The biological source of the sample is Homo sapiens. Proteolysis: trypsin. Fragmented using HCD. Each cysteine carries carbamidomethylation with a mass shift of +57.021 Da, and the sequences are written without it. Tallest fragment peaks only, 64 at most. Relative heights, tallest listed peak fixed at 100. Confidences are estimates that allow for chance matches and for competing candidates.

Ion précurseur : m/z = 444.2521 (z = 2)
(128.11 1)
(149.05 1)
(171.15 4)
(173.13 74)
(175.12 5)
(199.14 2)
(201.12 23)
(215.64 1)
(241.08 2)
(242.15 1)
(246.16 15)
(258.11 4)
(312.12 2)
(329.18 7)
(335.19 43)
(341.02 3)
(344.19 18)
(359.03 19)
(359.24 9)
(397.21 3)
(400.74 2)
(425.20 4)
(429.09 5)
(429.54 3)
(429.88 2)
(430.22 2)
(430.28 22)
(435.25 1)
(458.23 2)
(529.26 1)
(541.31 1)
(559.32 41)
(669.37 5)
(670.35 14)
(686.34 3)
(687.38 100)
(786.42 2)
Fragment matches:
- 175.12: y1+
- 246.16: y2+
- 359.24: y3+
- 430.28: y4+
- 215.64: y4++
- 559.32: y5+
- 687.38: y6+
- 344.19: y6++
- 400.74: y7++
- 201.12: b2+
- 329.18: b3+
- 458.23: b4+
- 529.26: b5+
- 541.31: y5-H2O+
- 669.37: y6-H2O+
- 670.35: y6-NH3+
- 335.19: y6-H2O++
- 173.13: a2+
- 435.25: prec-H2O++
- 242.15: IQ internal
- 258.11: QE internal
Interpretation: SIQEALAR
Match confidence: 99%
Mods: none; Theoretical neutral mass: 886.4872 Da; Error: +2.7 ppm; Share of listed intensity explained: 87%; Backbone bonds with an ion: 7 of 7; Source protein: Zinc finger CCCH-type with G patch domain-containing protein (ZGPAT, Q8N5A5); Observed mass: 886.490 Da; Order not fixed by the main ion series: none